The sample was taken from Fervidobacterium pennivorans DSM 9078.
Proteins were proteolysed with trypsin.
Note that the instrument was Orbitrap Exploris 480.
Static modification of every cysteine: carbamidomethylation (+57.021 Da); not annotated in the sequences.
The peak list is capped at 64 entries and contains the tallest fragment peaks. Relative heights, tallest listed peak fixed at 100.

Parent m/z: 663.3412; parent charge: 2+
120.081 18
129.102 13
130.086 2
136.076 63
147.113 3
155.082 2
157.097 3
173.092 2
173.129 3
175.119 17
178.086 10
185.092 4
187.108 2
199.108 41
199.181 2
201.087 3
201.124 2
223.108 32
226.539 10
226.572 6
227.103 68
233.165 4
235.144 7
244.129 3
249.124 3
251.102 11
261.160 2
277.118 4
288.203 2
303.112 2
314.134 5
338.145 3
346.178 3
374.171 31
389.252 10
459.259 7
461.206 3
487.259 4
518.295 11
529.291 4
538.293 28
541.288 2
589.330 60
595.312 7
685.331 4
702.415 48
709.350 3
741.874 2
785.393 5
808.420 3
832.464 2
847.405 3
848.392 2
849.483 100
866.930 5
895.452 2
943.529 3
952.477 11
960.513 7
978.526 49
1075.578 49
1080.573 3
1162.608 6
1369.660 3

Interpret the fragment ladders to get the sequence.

The precursor at m/z 663.3412 with charge 2+ has a neutral mass of 1324.668 Da.

y series, C-terminal residue first, counted from water plus a proton (19.018):
y1 175.119: +156.101 = R
y2 288.203: +113.084 = L/I
y3 389.252: +101.049 = T
y4 518.295: +129.043 = E
y5 589.330: +71.035 = A
y6 702.415: +113.085 = L/I
y7 849.483: +147.068 = F
y8 978.526: +129.043 = E
y9 1075.578: +97.052 = P
y10 1162.608: +87.030 = S
The last y ion falls 163.07 short of MH+, which corresponds to Y

YSPEFIAETIR matches; calculated mass 1324.666 Da. Caveat: nothing in these steps tells L from I.

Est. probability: 99%
Identified fragments:
- 120.08: immonium F
- 136.08: immonium Y
- 157.10: int. SP-CO
- 173.09: int. AE-CO
- 175.12: y1
- 185.09: int. SP
- 199.11: int. PE-CO
- 201.09: int. AE
- 223.11: a2
- 227.10: int. PE
- 233.17: int. FI-CO
- 249.12: int. EF-CO
- 251.10: b2
- 261.16: int. FI
- 277.12: int. EF
- 288.20: y2
- 314.13: int. SPE
- 374.17: int. PEF
- 389.25: y3
- 461.21: int. SPEF
- 518.30: y4
- 529.29: y9-H2O++
- 538.29: y9++
- 589.33: y5
- 702.42: y6
- 832.46: y7-NH3
- 849.48: y7
- 960.51: y8-H2O
- 978.53: y8
- 1075.58: y9
- 1162.61: y10